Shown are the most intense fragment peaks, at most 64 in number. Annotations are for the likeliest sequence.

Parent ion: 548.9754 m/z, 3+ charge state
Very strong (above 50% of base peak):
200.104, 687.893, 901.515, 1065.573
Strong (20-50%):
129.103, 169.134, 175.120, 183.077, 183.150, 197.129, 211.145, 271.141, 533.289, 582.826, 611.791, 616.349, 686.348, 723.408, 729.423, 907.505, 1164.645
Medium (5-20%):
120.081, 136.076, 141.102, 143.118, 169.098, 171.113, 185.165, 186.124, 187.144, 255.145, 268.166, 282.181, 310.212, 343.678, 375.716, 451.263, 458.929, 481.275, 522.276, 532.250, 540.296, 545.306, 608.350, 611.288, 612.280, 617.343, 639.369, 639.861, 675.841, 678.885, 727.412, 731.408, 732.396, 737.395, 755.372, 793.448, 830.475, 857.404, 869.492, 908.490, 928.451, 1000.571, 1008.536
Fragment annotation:
m/z 175.120: y1
m/z 608.350: y5
m/z 737.395: y6
m/z 907.505: y8
m/z 1065.573: y10
m/z 533.289: y10++
m/z 1164.645: y11
m/z 582.826: y11++
m/z 639.369: y12++
m/z 687.893: y13++
m/z 458.929: y13+++
m/z 723.408: y14++
m/z 200.104: b2
m/z 271.141: b3
m/z 481.275: b5
m/z 678.885: y13-H2O++
m/z 183.077: b2-NH3
m/z 282.181: int. APL
m/z 310.212: int. PLV
m/z 136.076: immonium Y
Candidate sequences:
1. AQAPLVGTGIEYKAAR [50%]
2. AQAPLVGTGLEYKAAR [50%]
Mass alone cannot separate the I and L versions.

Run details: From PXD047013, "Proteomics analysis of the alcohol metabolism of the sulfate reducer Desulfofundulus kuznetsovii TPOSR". The sample comes from Desulfofundulus sp. TPOSR. The protease here was trypsin. Acquisition: HCD on Orbitrap Exploris 480.